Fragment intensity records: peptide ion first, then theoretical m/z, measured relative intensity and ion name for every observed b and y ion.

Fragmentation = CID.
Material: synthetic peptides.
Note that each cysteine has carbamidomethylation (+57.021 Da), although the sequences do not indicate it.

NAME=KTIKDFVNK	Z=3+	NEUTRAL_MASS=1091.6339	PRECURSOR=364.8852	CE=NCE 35
ProductMz	Relative	Annotation
147.113	43	y1
293.682	43	b5++
343.234	87	b3
375.711	43	y6++
432.253	130	y7++
471.329	43	b4
473.771	87	b8++
482.777	999	y8++
507.293	130	y4
622.320	87	y5
$$$$

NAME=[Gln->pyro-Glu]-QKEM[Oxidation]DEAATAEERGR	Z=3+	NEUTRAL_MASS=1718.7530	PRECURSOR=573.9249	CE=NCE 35
ProductMz	Relative	Annotation
175.119	10	y1
194.624	100	y3++
232.140	30	y2
240.134	210	b2
258.610	20	b4++
259.146	200	y4++
316.123	30	b5++
323.667	160	y5++
359.186	50	y6++
369.177	120	b3
380.645	10	b6++
388.242	80	y3
409.709	160	y7++
416.163	30	b7++
445.228	280	y8++
451.682	40	b8++
480.746	659	y9++
502.205	30	b9++
516.212	100	b4
517.284	110	y4
537.724	60	b10++
545.268	999	y10++
602.781	529	y11++
631.239	160	b5
646.327	40	y5
666.767	30	b12++
676.299	529	y12++
717.364	30	y6
740.820	689	y13++
744.817	20	b13++
760.282	30	b6
773.328	30	b14++
804.868	20	y14++
818.411	20	y7
831.319	30	b7
902.356	30	b8
1203.483	20	b11
1332.526	10	b12
$$$$

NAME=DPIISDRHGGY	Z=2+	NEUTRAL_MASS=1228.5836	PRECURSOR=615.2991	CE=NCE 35
ProductMz	Relative	Annotation
213.087	10	b2
326.171	130	b3
433.183	20	y4
439.255	70	b4
452.717	50	y8++
467.741	40	b8++
496.251	40	b9++
509.259	80	y9++
524.762	70	b10++
526.287	30	b5
557.786	999	y10++
589.284	90	y5
641.314	20	b6
704.311	50	y6
791.343	320	y7
797.415	30	b7
904.427	220	y8
934.474	30	b8
1017.511	30	y9
1048.517	30	b10
$$$$